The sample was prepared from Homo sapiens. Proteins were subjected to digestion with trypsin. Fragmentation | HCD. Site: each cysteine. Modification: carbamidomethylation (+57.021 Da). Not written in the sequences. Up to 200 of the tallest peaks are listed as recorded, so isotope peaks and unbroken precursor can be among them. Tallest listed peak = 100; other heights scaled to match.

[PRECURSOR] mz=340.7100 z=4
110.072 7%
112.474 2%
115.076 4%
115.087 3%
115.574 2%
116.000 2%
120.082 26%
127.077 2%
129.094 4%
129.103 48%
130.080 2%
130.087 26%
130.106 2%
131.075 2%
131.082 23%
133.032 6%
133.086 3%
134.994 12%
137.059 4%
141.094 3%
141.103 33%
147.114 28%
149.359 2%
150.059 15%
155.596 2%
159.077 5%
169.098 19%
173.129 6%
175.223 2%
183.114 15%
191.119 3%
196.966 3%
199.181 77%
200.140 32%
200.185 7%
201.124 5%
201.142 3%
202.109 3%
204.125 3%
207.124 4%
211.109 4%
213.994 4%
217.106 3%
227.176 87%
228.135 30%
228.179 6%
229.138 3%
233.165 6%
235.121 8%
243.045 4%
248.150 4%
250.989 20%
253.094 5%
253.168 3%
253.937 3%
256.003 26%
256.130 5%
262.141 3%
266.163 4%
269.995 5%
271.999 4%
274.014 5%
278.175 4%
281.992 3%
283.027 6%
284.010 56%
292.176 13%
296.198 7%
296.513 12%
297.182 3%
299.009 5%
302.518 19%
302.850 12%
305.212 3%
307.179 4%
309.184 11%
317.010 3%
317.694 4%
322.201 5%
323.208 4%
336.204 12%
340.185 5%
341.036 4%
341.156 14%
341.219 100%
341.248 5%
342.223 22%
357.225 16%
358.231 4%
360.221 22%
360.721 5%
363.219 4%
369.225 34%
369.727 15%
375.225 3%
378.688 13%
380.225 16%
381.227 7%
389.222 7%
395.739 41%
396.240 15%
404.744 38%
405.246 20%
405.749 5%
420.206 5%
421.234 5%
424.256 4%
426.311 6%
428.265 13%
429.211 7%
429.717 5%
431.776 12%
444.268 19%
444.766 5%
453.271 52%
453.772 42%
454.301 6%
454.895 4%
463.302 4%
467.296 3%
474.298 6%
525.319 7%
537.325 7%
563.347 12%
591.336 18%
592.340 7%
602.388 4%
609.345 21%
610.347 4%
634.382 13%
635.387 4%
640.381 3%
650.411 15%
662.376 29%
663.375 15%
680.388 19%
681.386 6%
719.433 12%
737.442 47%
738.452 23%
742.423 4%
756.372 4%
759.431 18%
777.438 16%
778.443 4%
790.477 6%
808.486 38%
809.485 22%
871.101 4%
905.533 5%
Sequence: LLN[Deamidated]LPASLRPHK - 99%
Modifications: deamidation on N3
Theoretical neutral mass: 1358.8034 Da
Matched intensity: 51%
Bonds covered: 8 of 11
Residues whose order the peaks leave open: N3-L4, P10-H11
Annotated peaks:
227.176: b2+
199.181: a2+
453.271: y8++
129.103: y1-H2O+
737.442: y6+
453.772: y8++ isotope
395.739: y7-H2O++
808.486: y7+
404.744: y7++
369.225: y6++
141.103: int PA-CO
147.114: y1+
130.087: y1-NH3+
131.082: int AS-CO
809.485: y7+ isotope
360.221: y6-H2O++
405.246: y7++ isotope
302.518: y8+++
444.268: y8-H2O++
169.098: int PA
357.225: int SLR
369.727: y6++ isotope
650.411: y5+
396.240: y7-H2O++ isotope
183.114: int SL-H2O
428.265: int ASLR
336.204: precursor-H2O++++
719.433: y6-H2O+
302.850: y8+++ isotope
235.121: int PH
525.319: int PASLR
200.185: a2+ isotope
110.072: imm H
537.325: y4+
790.477: y7-H2O+
173.129: int SL-CO
228.179: b2+ isotope
905.533: y8+
201.124: int SL
256.130: int PAS
405.749: y7++ 2nd isotope
159.077: int AS
360.721: y6-H2O++ isotope
444.766: y8-H2O++ isotope
266.163: y2-H2O+
358.231: int SLR isotope
207.124: int PH-CO
191.119: y3++
130.106: y1-H2O+ isotope